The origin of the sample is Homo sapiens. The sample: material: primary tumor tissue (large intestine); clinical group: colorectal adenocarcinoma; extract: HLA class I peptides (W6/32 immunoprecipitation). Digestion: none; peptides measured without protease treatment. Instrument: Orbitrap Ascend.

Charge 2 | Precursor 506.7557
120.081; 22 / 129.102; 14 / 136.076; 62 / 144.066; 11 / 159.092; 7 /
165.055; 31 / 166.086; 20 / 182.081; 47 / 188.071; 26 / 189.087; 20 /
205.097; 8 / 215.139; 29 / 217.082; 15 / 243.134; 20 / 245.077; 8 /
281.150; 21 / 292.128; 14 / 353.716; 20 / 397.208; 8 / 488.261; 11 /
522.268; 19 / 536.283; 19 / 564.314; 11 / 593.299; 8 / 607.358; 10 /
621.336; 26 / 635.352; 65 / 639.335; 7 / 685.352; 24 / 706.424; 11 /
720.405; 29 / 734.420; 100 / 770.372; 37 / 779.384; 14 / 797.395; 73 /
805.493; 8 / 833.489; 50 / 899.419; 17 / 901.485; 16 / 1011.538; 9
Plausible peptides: {"IEMELSKY": "near certain, 99%"}
Elemental formula: C45H73N9O15S
Calculated monoisotopic mass: 1011.4947 Da
Mass error: +2.1 ppm
Explained intensity: 24%
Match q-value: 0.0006
Source protein: T-complex protein 1 subunit eta (CCT7, Q99832)
Location: 412-419
Peaks accounted for: 136.08 -> imm Y; 182.08 -> y1; 770.37 -> y6; 215.14 -> a2; 243.13 -> b2; 899.42 -> y7; 397.21 -> y3; 639.34 -> y5